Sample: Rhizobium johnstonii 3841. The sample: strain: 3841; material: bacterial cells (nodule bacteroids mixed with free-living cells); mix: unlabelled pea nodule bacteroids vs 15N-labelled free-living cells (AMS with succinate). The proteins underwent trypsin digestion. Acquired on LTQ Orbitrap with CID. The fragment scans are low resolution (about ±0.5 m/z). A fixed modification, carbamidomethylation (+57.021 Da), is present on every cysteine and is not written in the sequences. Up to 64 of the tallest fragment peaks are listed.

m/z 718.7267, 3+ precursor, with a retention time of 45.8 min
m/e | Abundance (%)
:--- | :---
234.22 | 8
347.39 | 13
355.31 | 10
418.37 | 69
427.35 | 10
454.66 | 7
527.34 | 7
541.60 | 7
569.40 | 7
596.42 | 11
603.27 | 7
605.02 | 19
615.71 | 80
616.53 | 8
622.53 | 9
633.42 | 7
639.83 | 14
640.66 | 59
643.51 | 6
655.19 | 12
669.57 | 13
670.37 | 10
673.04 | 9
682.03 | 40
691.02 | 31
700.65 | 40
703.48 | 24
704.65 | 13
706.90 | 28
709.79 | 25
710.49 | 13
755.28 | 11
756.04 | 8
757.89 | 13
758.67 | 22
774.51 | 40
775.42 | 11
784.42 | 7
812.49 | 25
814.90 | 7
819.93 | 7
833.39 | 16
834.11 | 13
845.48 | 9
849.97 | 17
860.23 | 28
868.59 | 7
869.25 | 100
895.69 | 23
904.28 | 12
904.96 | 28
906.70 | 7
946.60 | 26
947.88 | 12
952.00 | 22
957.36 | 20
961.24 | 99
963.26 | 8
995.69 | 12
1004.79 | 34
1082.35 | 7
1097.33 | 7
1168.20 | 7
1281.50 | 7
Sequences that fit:
1. IQTIAIDPEAGVTAADVAAISK (99%)
Theoretical neutral mass: 2153.1580 Da | Precursor mass error: +0.1 ppm | Share of listed intensity explained: 63% | Cleavages seen: 15 of 21 | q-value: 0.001 | From protein: Succinate--CoA ligase [ADP-forming] subunit beta (sucC, Q1MAW1) | Location: 154-175 | Species: Rhizobium johnstonii | Measured neutral mass: 2153.158 Da
Fragment assignments: b18^2 869.25, b20^2 961.24, y4 418.37, b6 640.66, b14-H2O^2 682.03, y8 774.51, y15^2 700.65, b21^2 1004.79, b14^2 691.02, b18-H2O^2 860.23, b19^2 904.96, y10 946.60, y7 703.48, b19-H2O^2 895.69, y20^2 957.36, b12^2 605.02, y18^2 849.97, b17^2 833.39, y3 347.39, y7 13C 704.65, y16^2 757.89, b21-H2O^2 995.69, y8 13C 775.42, y9 845.48, b6-H2O 622.53, y2 234.22, b5 527.34, y19^2 906.70